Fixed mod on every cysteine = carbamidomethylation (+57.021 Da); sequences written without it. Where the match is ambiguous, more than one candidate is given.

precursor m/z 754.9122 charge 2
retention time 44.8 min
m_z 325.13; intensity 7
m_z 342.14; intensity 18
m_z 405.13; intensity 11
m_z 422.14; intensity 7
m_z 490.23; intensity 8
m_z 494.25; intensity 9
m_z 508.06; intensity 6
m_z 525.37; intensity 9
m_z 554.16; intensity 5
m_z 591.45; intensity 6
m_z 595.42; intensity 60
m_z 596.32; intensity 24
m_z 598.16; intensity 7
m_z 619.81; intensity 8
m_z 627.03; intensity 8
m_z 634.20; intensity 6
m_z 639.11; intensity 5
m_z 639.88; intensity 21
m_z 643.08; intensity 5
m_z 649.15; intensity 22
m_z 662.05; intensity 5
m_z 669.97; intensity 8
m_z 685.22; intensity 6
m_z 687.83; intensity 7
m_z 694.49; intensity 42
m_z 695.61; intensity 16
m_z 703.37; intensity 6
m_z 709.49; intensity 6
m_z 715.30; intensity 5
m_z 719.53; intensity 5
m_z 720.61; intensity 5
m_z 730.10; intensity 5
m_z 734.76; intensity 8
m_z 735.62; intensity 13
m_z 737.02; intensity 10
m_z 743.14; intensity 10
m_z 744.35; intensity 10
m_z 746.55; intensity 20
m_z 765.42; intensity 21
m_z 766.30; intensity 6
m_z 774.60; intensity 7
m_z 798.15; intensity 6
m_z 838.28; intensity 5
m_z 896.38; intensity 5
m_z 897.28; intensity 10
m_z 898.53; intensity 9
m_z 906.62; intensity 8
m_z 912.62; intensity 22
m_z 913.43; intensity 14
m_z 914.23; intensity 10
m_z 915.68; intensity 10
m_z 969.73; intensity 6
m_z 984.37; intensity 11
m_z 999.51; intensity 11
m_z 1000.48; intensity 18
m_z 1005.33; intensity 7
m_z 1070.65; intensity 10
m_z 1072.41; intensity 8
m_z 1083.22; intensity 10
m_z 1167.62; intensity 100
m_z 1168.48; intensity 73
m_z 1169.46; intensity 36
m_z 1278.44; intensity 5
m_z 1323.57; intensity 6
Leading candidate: VNQPASFAVSLNGAK(+6) 99%
Modified residues: a heavy SILAC label on K15
Chemical formula: C60[13C]6H107N19O21
Theoretical neutral mass: 1507.8090 Da
Error: +0.5 ppm
Backbone bonds with an ion: 7 of 14
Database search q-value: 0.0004
Protein match: Filamin-A (Flna, Q8BTM8)
Stretches of unproven order: V1-Q3, S10-K15
Ions assigned: y12 1167.62; y12 isotope 1168.48; y6 595.42; y7 694.49; y6 isotope 596.32; y9 912.62; y8 765.42; b3 342.14; y7 isotope 695.61; y9 isotope 913.43; y10 999.51; b10-NH3 984.37; y11 1070.65; y5-H2O 490.23; b3-NH3 325.13; b4-NH3 422.14; y8 isotope 766.30; b9-H2O 896.38

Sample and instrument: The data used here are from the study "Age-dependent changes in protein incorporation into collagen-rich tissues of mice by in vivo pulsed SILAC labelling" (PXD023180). Species sampled: Mus musculus. Conditions of this sample: treatment: pulsed SILAC heavy lysine diet. Protease used: trypsin. Tandem mass spectra were obtained by CID. Fragments were measured at unit resolution, so match them within 0.5 m/z.